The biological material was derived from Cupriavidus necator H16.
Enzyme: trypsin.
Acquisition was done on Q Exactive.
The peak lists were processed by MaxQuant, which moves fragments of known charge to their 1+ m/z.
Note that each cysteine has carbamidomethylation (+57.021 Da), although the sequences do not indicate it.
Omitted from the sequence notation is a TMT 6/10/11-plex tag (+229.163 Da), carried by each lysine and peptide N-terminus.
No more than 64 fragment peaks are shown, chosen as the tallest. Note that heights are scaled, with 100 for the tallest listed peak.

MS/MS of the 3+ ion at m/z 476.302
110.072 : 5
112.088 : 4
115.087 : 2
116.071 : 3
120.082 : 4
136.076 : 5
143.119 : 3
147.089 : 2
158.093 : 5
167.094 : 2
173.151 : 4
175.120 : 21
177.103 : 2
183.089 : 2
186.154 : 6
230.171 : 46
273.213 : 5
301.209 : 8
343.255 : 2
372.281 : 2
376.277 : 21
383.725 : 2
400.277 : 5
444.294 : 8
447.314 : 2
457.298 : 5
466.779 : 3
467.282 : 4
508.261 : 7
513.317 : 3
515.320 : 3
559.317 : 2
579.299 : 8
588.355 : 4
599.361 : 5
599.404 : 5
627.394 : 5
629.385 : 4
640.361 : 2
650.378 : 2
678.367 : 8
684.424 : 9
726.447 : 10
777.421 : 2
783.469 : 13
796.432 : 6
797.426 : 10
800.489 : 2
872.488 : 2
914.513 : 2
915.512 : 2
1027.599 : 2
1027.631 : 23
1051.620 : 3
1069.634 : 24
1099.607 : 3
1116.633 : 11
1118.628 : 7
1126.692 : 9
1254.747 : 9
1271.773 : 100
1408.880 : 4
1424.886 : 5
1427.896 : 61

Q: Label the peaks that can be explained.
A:
* 376.277 = y1
* 800.489 = y5
* 1027.631 = y8
* 1126.692 = y9
* 301.209 = b1
* 400.277 = b2
* 457.298 = b3
* 684.424 = b6
* 1051.620 = b9
* 726.447 = y4-NH3
* 783.469 = y5-NH3
* 273.213 = a1
* 372.281 = a2
* 112.088 = immonium R-NH3
* 230.171 = tag ion

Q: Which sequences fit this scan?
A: AVGGIGPNRK (confident)

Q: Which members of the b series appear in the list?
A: b1, b2, b3, b6 and b9.

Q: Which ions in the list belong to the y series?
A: y1, y5, y8 and y9.

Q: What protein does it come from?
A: Aspartate aminotransferase family protein (aptA, Q0KEZ8), residues 156 to 165.

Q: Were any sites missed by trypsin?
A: Missed cleavages: 1; C-terminal to R9.